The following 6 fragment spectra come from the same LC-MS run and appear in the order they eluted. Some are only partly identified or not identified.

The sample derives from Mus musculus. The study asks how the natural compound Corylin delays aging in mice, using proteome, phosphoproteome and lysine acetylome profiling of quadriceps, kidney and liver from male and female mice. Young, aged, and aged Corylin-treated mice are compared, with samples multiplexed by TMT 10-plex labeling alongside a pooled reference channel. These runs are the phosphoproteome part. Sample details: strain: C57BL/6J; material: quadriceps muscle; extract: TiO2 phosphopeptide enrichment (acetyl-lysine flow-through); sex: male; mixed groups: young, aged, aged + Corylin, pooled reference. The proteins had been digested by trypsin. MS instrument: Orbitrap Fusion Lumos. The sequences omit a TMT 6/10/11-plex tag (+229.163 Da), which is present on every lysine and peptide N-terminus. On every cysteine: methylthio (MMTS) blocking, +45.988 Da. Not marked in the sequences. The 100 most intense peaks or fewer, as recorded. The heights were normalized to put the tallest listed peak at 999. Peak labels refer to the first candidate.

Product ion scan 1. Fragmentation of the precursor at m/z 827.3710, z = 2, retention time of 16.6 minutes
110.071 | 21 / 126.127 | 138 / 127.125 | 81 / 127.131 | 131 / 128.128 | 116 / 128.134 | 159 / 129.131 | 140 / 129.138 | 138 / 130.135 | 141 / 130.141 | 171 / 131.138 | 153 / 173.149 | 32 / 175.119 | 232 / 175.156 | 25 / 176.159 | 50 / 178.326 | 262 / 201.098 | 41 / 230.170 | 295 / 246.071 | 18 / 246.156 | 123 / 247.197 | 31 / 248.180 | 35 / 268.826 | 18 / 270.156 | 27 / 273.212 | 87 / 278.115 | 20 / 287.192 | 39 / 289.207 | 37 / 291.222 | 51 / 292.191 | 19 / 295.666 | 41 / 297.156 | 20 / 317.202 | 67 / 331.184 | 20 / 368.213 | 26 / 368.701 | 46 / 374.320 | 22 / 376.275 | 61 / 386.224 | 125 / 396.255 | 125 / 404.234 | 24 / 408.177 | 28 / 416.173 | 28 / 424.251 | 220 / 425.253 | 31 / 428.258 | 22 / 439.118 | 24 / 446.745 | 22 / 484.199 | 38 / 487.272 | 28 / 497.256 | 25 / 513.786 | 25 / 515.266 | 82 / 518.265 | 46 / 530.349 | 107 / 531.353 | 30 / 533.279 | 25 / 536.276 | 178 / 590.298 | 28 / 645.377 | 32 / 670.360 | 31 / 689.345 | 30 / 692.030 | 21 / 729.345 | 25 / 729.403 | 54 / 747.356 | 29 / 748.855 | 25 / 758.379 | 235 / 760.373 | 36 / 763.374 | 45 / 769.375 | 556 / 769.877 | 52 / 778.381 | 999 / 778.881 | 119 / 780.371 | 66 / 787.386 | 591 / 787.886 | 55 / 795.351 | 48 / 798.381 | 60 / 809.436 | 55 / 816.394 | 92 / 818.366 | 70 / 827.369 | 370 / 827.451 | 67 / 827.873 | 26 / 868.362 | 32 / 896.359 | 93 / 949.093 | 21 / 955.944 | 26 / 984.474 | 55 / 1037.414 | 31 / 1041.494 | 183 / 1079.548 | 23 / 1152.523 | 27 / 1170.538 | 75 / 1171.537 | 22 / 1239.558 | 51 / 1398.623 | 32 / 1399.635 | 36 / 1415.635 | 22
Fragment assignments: precursor-98^2 = 778.381, precursor^2 = 827.369, intact tag = 230.170, y7 = 758.379, y1 = 175.119, y10 = 1041.494, reporter ion = 130.141, reporter ion = 128.134, reporter ion = 131.138, reporter ion = 130.135, reporter ion = 129.131, reporter ion = 126.127, reporter ion = 129.138, reporter ion = 127.131, b2-98 = 386.224, y2 = 246.156, precursor-98^2+i = 778.881, reporter ion = 128.128, b6 = 896.359, b3-98 = 515.266, reporter ion = 127.125, y11 = 1170.538, precursor-18^2 = 818.366, b1 = 317.202, b6-98 = 798.381, y9 = 984.474, y12-98 = 1239.558, b2 = 484.199, a1 = 289.207, a6 = 868.362, y11-18 = 1152.523, precursor^2+i = 827.873, y11+i = 1171.537
Match: SS[Phospho]EGPEPTQGEAR 98%

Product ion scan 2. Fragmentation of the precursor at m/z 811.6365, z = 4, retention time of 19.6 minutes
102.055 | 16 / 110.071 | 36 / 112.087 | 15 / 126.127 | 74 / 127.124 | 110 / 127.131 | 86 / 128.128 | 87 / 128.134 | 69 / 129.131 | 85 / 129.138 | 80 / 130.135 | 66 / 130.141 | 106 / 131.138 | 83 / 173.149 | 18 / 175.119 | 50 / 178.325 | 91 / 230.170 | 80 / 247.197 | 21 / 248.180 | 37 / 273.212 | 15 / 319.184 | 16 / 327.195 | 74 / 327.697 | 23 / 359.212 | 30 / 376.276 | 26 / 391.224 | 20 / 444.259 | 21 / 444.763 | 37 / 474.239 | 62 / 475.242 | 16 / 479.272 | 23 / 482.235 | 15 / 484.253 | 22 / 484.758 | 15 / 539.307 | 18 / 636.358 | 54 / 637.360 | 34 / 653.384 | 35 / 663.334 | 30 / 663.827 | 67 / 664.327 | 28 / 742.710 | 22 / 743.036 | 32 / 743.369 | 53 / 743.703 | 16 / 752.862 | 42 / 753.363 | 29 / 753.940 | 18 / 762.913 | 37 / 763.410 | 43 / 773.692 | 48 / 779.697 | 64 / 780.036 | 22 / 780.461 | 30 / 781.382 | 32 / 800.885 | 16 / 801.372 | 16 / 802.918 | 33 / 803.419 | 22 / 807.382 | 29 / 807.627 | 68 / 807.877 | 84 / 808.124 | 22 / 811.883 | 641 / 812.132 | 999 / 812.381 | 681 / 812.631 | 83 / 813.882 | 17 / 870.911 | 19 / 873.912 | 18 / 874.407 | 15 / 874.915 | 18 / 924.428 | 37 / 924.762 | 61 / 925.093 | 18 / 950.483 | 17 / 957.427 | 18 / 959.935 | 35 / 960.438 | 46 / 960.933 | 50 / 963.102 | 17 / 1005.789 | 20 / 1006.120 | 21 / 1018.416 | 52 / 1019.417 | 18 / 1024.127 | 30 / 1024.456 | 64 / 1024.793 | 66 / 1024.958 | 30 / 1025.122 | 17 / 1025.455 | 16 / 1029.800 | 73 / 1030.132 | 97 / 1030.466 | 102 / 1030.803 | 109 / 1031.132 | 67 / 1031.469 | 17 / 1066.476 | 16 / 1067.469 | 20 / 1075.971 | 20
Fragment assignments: reporter ion = 127.124, reporter ion = 130.141, reporter ion = 128.128, reporter ion = 127.131, reporter ion = 129.131, precursor-17^4+2i = 807.877, reporter ion = 131.138, intact tag = 230.170, reporter ion = 129.138, y5^2 = 327.195, reporter ion = 126.127, reporter ion = 128.134, precursor-17^4+i = 807.627, reporter ion = 130.135, b14^2 = 1024.456, b2 = 474.239, y5-17 = 636.358, b7 = 1018.416, b13^2+2i = 960.933, y1 = 175.119, b13^2+i = 960.438, b9^2 = 752.862, b13^2 = 959.935, y5 = 653.384, y5-17+i = 637.360, y11^2 = 663.334, b1 = 359.212, b14^2+i = 1024.958, precursor-17^4 = 807.382, b9^2+i = 753.363, y5^2+i = 327.697, int(PPQR) = 479.272, precursor-17^4+3i = 808.124, y8^2 = 484.253, y17^3 = 742.710, y6^2 = 391.224, b11^2 = 873.912, y4-17 = 539.307, b7+i = 1019.417, b11^2+2i = 874.915, y8-17 = 950.483, b15-17^2 = 1066.476, b10-17^2 = 801.372, imm(E) = 102.055, b2+i = 475.242, b14^2+2i = 1025.455, y8^2+i = 484.758, b11^2+i = 874.407, imm(R-17) = 112.087
Match: EDGNEEDKENQGDETQGQ[Deamidated]QPPQRR 55% or EDGNEEDKENQGDETQGQQ[Deamidated]PPQRR 30%

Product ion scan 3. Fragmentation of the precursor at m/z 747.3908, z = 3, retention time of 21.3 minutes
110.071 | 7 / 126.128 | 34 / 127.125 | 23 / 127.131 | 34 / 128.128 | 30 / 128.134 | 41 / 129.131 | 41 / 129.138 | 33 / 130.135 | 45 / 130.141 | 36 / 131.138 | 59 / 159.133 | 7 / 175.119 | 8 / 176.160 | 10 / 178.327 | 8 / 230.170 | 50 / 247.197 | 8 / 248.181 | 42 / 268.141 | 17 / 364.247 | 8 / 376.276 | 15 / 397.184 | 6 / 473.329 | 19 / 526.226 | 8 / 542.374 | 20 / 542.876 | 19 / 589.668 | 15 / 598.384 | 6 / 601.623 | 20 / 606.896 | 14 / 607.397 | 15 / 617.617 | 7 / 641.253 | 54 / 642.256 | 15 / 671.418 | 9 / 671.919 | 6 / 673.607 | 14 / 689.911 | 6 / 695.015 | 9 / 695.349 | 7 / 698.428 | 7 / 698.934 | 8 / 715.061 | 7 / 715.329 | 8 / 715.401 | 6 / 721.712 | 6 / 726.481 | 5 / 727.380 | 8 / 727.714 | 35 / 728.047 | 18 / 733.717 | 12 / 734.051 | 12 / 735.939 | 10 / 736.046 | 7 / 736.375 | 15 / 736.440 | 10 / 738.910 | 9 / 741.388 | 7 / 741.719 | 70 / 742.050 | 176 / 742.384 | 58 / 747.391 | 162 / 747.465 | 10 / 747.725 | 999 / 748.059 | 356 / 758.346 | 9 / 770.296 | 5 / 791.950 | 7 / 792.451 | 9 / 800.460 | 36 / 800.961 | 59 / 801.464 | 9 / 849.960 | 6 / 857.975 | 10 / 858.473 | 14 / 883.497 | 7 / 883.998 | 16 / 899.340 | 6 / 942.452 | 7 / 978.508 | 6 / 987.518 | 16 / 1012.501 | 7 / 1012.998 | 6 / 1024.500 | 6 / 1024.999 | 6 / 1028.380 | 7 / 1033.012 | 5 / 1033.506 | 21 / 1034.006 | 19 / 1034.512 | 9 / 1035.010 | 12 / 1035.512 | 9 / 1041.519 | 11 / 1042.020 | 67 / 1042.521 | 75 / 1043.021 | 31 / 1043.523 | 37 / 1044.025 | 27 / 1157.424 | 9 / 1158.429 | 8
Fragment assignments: precursor^3 = 747.391, y9^2+i = 800.961, reporter ion = 131.138, intact tag = 230.170, reporter ion = 130.135, reporter ion = 128.134, reporter ion = 129.131, reporter ion = 130.141, y9^2 = 800.460, reporter ion = 127.131, reporter ion = 126.128, reporter ion = 129.138, reporter ion = 128.128, reporter ion = 127.125, y5^2 = 542.374, y2 = 473.329, y5^2+i = 542.876, y6^2+i = 607.397, y1 = 376.276, y10^2+i = 858.473, y6^2 = 606.896, y8^2+i = 736.440, y8^2 = 735.939, y10^2 = 857.975, y9-17^2+i = 792.451, y9^2+2i = 801.464, y7^2 = 671.418, precursor-18^3 = 741.388, y9-17^2 = 791.950, y6-17^2 = 598.384, y7^2+i = 671.919, y4 = 726.481
Match: EEDEEEEKPRPK with a potassium ion in place of a proton (+37.956 Da) (unlocalised) 90%

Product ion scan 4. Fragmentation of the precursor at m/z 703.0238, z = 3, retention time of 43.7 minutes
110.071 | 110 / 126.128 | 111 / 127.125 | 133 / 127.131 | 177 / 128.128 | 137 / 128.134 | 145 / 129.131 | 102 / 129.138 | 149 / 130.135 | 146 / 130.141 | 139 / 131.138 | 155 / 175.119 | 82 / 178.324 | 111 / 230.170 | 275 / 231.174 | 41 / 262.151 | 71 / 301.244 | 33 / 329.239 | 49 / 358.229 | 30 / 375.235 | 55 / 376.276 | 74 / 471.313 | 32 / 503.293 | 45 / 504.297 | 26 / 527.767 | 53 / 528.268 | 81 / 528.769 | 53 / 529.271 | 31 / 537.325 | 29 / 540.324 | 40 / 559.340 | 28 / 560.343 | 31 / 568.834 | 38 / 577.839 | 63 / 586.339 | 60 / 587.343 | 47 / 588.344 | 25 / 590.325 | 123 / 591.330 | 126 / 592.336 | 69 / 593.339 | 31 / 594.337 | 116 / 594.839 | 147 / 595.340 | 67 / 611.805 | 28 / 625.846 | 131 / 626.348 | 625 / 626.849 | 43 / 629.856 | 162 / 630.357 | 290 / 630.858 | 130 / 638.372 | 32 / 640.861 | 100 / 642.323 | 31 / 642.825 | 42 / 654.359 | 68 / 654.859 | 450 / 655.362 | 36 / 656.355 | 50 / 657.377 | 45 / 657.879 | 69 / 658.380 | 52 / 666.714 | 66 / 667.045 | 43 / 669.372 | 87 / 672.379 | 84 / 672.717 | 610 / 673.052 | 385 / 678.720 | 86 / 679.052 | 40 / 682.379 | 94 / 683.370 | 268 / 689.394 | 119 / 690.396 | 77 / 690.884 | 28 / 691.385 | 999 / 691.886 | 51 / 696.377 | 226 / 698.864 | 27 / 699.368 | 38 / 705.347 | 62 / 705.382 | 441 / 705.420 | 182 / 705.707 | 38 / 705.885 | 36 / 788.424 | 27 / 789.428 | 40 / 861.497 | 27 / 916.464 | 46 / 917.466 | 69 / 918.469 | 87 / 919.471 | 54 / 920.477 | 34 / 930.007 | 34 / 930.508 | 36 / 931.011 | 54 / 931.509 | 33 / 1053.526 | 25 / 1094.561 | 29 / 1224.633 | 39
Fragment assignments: none made
Match: no confident match

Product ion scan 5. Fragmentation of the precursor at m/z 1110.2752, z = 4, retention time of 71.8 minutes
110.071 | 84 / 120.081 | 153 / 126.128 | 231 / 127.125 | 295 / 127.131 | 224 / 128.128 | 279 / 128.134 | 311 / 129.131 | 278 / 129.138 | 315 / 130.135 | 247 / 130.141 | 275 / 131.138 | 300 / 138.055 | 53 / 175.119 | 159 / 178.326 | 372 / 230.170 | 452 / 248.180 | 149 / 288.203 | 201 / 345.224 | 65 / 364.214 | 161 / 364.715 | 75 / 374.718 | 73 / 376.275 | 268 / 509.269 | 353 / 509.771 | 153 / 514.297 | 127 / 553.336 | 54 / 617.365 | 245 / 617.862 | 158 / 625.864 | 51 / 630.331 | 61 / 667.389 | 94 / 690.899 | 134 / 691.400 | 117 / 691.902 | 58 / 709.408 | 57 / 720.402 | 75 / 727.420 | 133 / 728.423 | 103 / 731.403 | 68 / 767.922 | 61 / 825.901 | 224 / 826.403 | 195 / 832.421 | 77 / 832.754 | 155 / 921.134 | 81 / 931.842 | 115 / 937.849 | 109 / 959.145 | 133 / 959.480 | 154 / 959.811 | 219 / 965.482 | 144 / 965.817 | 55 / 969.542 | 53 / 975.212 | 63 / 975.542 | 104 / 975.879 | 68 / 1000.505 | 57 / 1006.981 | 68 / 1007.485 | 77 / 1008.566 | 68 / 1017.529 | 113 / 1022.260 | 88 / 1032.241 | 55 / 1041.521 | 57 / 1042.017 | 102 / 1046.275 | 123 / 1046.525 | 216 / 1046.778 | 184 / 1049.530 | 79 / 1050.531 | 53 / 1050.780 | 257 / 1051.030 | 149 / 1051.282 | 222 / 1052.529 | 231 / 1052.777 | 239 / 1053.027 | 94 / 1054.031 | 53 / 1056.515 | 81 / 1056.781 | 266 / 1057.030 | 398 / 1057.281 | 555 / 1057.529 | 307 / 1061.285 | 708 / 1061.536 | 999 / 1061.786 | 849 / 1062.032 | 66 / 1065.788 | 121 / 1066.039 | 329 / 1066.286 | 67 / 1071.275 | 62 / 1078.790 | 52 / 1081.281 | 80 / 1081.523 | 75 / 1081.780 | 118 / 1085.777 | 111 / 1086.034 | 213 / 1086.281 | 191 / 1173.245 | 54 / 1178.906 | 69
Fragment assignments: intact tag = 230.170, b8^2 = 509.269, reporter ion = 129.138, reporter ion = 128.134, reporter ion = 131.138, reporter ion = 127.125, reporter ion = 128.128, reporter ion = 129.131, reporter ion = 130.141, reporter ion = 130.135, reporter ion = 126.128, reporter ion = 127.131, b13^2 = 825.901, y2 = 288.203, b13^2+i = 826.403, y6^2 = 364.214, y1 = 175.119, b20^3+i = 832.754, imm(F) = 120.081, b8^2+i = 509.771, y6 = 727.420, y4 = 514.297, b8 = 1017.529, y6+i = 728.423, b17^2 = 1056.515, b20^3 = 832.421, b16^2+i = 1007.485, y6^2+i = 364.715, b5^2 = 374.718, b5-17 = 731.403, b16^2 = 1006.981, b10^2 = 630.331, y6-18 = 709.408, b8-17 = 1000.505
Match: SGFARPGDLEFEDFSQVINRVPS[Phospho]DSSLGT[Phospho]PDGRPELR with an M+1 precursor 35% or SGFARPGDLEFEDFSQVINRVPS[Phospho]DS[Phospho]SLGTPDGRPELR with an M+1 precursor 20% or SGFARPGDLEFEDFSQVINRVPS[Phospho]DSS[Phospho]LGTPDGRPELR with an M+1 precursor 20%

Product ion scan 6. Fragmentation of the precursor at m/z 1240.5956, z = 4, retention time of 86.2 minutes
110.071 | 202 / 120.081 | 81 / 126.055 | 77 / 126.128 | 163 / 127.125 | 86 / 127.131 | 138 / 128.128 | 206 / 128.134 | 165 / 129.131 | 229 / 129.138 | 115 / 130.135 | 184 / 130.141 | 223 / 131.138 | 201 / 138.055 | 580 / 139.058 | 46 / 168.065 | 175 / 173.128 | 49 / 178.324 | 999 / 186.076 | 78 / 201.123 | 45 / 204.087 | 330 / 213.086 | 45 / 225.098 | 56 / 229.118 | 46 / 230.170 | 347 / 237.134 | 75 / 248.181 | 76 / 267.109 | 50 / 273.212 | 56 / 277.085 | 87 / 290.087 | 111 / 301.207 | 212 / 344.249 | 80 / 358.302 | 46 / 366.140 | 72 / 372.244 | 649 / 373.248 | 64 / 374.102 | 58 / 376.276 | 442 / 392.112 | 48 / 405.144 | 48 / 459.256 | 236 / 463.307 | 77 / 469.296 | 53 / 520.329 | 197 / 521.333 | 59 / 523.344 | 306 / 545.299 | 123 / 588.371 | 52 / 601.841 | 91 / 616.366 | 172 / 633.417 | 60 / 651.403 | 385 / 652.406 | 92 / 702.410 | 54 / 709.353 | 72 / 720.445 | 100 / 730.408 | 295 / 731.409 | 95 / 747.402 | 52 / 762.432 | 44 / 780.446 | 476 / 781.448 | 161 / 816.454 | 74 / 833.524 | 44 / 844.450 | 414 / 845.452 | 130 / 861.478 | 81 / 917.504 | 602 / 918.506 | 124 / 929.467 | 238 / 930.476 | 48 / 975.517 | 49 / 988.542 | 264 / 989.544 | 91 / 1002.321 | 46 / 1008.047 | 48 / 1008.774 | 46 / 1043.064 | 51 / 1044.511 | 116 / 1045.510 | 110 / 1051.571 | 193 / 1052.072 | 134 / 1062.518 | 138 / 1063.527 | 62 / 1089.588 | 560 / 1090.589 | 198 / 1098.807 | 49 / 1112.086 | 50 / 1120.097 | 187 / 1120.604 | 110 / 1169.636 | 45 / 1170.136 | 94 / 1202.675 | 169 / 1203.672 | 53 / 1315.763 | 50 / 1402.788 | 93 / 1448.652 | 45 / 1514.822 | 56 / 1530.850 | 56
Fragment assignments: b2 = 372.244, y5 = 917.504, y7 = 1089.588, y4 = 780.446, y1 = 376.276, b6 = 844.450, y3 = 651.403, intact tag = 230.170, y2 = 523.344, b5 = 730.408, y6 = 988.542, y5^2 = 459.256, reporter ion = 129.131, reporter ion = 130.141, b1 = 301.207, reporter ion = 128.128, imm(H) = 110.071, reporter ion = 131.138, y7+i = 1090.589, reporter ion = 130.135, b4 = 616.366, y8 = 1202.675, reporter ion = 128.134, reporter ion = 126.128, y4+i = 781.448, reporter ion = 127.131, b6+i = 845.452, y5+i = 918.506, y7^2 = 545.299, reporter ion = 129.138, b5+i = 731.409, y10 = 1402.788, y3+i = 652.406, y6+i = 989.544, y8^2 = 601.841, reporter ion = 127.125, imm(F) = 120.081, a2 = 344.249, int(VH) = 237.134, a6 = 816.454, b2+i = 373.248, y11 = 1530.850, a1 = 273.212, a5 = 702.410, b3 = 469.296, y8+i = 1203.672, a4 = 588.371, int(HE) = 267.109, y9 = 1315.763, int(SL-28) = 173.128, y15^2 = 1008.047, int(DL) = 229.118, int(SL) = 201.123, y4-18 = 762.432
Match: AAPFNNWMEGAMEDLQDMFIVHS[Phospho]IEEIQSLITAHEQFK with an M+1 precursor 90% or AAPFNNWMEGAMEDLQ[Deamidated]DMFIVHS[Phospho]IEEIQSLITAHEQFK 5%